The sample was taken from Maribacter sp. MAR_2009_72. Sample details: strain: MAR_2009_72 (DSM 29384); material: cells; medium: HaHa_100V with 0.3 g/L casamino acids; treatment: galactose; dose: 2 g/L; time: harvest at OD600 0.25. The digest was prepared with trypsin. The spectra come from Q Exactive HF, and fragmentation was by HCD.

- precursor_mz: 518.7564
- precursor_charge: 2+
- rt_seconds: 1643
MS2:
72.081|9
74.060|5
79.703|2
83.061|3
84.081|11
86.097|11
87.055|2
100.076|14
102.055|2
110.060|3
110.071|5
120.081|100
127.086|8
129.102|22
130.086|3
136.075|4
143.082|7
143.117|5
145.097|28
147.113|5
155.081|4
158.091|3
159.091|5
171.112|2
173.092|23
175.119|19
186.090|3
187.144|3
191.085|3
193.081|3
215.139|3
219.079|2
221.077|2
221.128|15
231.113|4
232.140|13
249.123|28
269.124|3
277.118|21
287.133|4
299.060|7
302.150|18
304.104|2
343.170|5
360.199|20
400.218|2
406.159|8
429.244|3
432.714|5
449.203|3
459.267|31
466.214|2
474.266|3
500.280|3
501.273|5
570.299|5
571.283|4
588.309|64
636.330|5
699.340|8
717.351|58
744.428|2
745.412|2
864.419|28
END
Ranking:
1) ATFEEVQGR	near certain, 99%
Calculated monoisotopic mass: 1035.4985 Da
Precursor mass error: -0.3 ppm
Bond coverage: 7 of 8
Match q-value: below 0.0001
Peak assignments: y1 +R 175.119; y2 +G 232.140; y3 +Q 360.199; y4 +V 459.267; y5 +E 588.309; y6 +E 717.351; y7 +F 864.419; y7++ 432.714; b2 +AT 173.092; b4 +FE 449.203; y1-NH3 158.091; y3-NH3 343.170; y5-H2O 570.299; y5-NH3 571.283; y6-H2O 699.340; b2-H2O 155.081; b3-H2O 302.150; a2 145.097; TF-CO internal 221.128; TF-H2O internal 231.113; TF internal 249.123; FE internal 277.118; FEE internal 406.159; imm V 72.081; imm T 74.060; imm E 102.055; imm F 120.081